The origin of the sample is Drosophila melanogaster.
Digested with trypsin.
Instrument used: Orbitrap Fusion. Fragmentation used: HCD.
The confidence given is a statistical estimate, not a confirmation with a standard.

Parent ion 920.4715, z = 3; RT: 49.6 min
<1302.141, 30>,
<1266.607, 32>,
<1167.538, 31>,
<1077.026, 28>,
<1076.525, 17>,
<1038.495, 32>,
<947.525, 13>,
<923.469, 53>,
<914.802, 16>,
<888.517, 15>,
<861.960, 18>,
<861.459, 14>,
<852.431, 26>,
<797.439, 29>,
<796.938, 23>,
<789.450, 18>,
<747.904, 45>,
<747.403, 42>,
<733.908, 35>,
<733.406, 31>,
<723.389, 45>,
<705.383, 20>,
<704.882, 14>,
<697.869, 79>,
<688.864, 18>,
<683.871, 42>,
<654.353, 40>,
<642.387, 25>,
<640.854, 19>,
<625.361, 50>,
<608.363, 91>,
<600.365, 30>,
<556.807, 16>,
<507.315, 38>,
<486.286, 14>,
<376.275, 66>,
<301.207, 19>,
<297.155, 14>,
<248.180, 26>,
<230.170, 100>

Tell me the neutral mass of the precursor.
Take the m/z, subtract 1.00728, multiply what remains by 3, and you get 2758.393 Da.

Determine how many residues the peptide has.
Residue count: 21.

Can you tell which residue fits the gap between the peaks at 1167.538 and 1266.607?
That is a gap of 99.069, so it matches valine (V) (residue mass 99.068).

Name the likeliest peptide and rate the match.
(tmt)-AGQRPPQTQNSVVEDAEDTMK(tmt)
Confidence in the match: near certain, 99%

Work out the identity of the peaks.
230.17 (tag ion) | 301.21 (b1) | 376.28 (y1) | 486.29 (b3) | 507.32 (y2) | 608.36 (y3) | 625.36 (b4-NH3) | 642.39 (b4) | 654.35 (b10(2+)) | 688.86 (b11-H2O(2+)) | 697.87 (b11(2+)) | 705.38 (y4-H2O) | 723.39 (y4) | 747.40 (b12(2+)) | 747.90 (b12(2+) isotope) | 796.94 (b13(2+)) | 797.44 (b13(2+) isotope) | 852.43 (y5) | 861.46 (b14(2+)) | 861.96 (b14(2+) isotope) | 914.80 (parent-NH3(3+)) | 923.47 (y6) | 947.53 (b7-NH3) | 1038.50 (y7) | 1076.53 (b18(2+)) | 1077.03 (b18(2+) isotope) | 1167.54 (y8) | 1266.61 (y9)

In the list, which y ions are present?
y1, y2, y3, y4, y5, y6, y7, y8 and y9.